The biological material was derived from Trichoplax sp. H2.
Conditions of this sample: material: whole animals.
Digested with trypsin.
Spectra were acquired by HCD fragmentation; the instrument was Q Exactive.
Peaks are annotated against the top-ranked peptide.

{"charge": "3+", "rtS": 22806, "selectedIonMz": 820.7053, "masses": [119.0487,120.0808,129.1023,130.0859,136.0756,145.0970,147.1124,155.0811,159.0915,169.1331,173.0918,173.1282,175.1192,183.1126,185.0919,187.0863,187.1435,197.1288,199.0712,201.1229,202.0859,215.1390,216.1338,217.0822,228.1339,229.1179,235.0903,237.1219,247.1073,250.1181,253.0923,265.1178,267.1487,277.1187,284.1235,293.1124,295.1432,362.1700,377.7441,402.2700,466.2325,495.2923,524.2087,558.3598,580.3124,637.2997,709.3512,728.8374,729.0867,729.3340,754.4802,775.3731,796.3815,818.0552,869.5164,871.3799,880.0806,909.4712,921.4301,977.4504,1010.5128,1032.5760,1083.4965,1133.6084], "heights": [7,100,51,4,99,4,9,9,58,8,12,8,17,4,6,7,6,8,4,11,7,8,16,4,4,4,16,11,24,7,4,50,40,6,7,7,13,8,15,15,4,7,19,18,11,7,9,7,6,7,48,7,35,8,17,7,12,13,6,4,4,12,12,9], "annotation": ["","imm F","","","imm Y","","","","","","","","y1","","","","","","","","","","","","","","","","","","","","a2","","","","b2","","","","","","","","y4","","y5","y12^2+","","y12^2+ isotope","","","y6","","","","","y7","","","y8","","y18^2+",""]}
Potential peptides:
1. FFSSYTRDDETTTLSEYIER, 90%
Formula: C108H158N26O40
Intensity explained: 37%
Bond coverage: 8 of 19
Protein: Heat shock protein 90 (TRIADDRAFT_34310, B3SE50)
Position in protein: 175-194
Precursor neutral mass: 2459.094 Da
Order not fixed by the main ion series: S3-D8, D9-T12, Y17-E19
Probably co-isolated: ATESLGDFEVNYTYDPVGVAALK (3+), giving y1 (147.1124); b2 (173.0918); y4 (402.2700); y6 (558.3598); y8 (754.4802); y10 (1032.5760)